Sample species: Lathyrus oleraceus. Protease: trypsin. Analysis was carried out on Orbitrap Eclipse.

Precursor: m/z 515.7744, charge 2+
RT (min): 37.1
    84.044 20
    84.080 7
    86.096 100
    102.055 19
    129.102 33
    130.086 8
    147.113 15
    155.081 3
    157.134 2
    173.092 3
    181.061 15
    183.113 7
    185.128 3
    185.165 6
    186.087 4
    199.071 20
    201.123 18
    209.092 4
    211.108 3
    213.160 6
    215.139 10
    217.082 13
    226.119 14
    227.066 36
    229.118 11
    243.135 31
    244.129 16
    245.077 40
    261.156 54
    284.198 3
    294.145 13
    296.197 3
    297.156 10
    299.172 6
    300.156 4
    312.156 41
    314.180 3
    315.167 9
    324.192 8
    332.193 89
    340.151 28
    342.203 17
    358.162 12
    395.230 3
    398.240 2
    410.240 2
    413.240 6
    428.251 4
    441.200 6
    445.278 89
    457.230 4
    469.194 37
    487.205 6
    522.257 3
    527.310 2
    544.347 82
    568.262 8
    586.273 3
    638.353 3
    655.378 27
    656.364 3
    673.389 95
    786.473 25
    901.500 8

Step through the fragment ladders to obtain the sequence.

The precursor at m/z 515.7744 with charge 2+ has a neutral mass of 1029.534 Da.

y ladder, starting at 19.018 for water plus a proton, read from the C-terminus:
y1 147.113: +128.095 = K
y2 261.156: +114.043 = N
y3 332.193: +71.037 = A
y4 445.278: +113.085 = L/I
y5 544.347: +99.069 = V
y6 673.389: +129.042 = E
y7 786.473: +113.084 = L/I
y8 901.500: +115.027 = D
From the final y ion to the whole peptide (MH+): 129.04 = E

b ladder, starting at 1.007 for a proton, read from the N-terminus:
b2 245.077: +244.070 = a mass that would fit D + E, or M(+15.99) + P
b3 358.162: +113.085 = L/I
b4 487.205: +129.043 = E
b5 586.273: +99.068 = V

matched_peptide = EDIEVIANK; calculated_mass = 1029.534 Da. These steps cannot tell L from I.

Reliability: 99%
Labelled peaks:
- 84.044: immonium E-H2O
- 84.080: immonium K-NH3
- 86.096: immonium L/I
- 102.055: a1
- 129.102: y1-H2O
- 130.086: y1-NH3
- 147.113: y1
- 157.134: internal-IA-CO
- 185.128: internal-IA
- 185.165: internal-VI-CO
- 186.087: internal-AN
- 201.123: internal-DI-CO
- 213.160: internal-VI
- 215.139: internal-IE-CO
- 217.082: a2
- 227.066: b2-H2O
- 229.118: internal-DI
- 243.135: internal-IE
- 244.129: y2-NH3
- 245.077: b2
- 261.156: y2
- 284.198: internal-VIA
- 299.172: internal-IAN
- 314.180: y3-H2O
- 315.167: y3-NH3
- 324.192: internal-IEV-H2O
- 332.193: y3
- 340.151: b3-H2O
- 342.203: internal-IEV
- 358.162: b3
- 398.240: internal-VIAN
- 413.240: internal-EVIA
- 428.251: y4-NH3
- 445.278: y4
- 457.230: internal-DIEV
- 469.194: b4-H2O
- 487.205: b4
- 544.347: y5
- 568.262: b5-H2O
- 586.273: b5
- 655.378: y6-H2O
- 656.364: y6-NH3
- 673.389: y6
- 786.473: y7
- 901.500: y8